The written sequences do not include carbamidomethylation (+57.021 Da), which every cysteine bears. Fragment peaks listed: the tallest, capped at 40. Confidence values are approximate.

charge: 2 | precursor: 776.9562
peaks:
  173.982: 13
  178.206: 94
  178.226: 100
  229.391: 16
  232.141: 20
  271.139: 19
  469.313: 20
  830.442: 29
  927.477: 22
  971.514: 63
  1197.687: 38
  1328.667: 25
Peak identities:
971.514: y8
1197.687: y10 +IL
469.313: b3 +LK(+114.04)I
Candidates:
  LK(+114.04)ILPEEITNLR, probability 90%
Mods: a diglycine remnant of ubiquitin on K2
Chemical formula: C69H121N19O21
Calculated mass: 1551.8984 Da
Intensity explained: 26%
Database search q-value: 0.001
Protein match: Leucine-rich repeat-containing protein 40 (LRRC40, Q9H9A6)
Precursor neutral mass: 1551.898 Da
Order not shown by the fragments: L1-K2, P5-R12

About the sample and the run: The sample originates from Homo sapiens. Sample details: strain: HEK293T; material: cells; genotype: mysterin RING finger mutant (H4014N) overexpression; extract: K-ε-GG ubiquitin remnant peptide enrichment. Digestion: trypsin. The mass spectrometer used was Orbitrap Fusion Lumos, with HCD as the fragmentation method.